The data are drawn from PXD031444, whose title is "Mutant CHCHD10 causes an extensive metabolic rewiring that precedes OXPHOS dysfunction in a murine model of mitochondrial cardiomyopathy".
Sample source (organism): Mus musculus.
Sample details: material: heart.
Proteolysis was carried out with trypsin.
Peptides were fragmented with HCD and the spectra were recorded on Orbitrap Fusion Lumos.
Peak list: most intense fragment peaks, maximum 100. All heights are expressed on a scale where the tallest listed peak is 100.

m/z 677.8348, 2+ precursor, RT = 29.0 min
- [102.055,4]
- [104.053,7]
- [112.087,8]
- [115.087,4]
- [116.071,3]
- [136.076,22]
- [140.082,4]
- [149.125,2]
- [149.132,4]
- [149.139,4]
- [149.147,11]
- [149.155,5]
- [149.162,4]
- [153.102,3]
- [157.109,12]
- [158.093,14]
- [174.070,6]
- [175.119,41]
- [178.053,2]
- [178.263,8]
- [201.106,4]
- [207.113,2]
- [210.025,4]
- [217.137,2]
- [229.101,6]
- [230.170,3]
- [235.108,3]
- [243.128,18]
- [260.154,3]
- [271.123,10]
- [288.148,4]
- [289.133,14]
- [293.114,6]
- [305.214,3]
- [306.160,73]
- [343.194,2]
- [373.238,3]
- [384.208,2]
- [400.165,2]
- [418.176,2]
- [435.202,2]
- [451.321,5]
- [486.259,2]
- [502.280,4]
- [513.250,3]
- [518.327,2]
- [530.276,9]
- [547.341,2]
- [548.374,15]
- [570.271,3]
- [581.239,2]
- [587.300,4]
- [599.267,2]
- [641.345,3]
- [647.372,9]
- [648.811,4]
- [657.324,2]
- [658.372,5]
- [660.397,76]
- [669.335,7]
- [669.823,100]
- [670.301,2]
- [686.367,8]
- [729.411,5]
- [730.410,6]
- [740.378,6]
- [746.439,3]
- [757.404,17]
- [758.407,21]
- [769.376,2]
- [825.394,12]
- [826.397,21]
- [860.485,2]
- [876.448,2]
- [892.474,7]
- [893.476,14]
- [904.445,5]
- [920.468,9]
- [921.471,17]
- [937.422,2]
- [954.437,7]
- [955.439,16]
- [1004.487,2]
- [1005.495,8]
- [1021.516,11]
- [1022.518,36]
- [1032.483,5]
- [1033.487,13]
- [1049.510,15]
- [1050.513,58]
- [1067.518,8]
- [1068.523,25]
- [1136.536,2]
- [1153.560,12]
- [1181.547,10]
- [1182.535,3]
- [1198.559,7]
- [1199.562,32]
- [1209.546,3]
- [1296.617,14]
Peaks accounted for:
175.12  y1
306.16  y2
435.20  y3
825.39  y7
954.44  y8
1067.52  y9
1198.56  y10
288.15  b2
530.28  b4
587.30  b5
686.37  b6
757.40  b7
920.47  b8
1049.51  b9
157.11  y1-H2O
158.09  y1-NH3
289.13  y2-NH3
418.18  y3-NH3
581.24  y4-NH3
271.12  b2-NH3
384.21  b3-NH3
513.25  b4-NH3
570.27  b5-NH3
669.34  b6-NH3
740.38  b7-NH3
1032.48  b9-NH3
260.15  a2
373.24  a3
502.28  a4
658.37  a6
729.41  a7
892.47  a8
1021.52  a9
102.06  Imm-E
104.05  Imm-M
112.09  Imm-R-NH3
136.08  Imm-Y
Hits:
  RMIEGVAYEMR: confident, 99%
Mods: none
Calculated monoisotopic mass: 1353.6533 Da
Error: +1.3 ppm
Share of listed intensity explained: 36%
Backbone bonds with an ion: 10 of 10
Source protein: Myosin-binding protein C, cardiac-type (Mybpc3, O70468)
Residues: 831-841
Order not shown by the fragments: none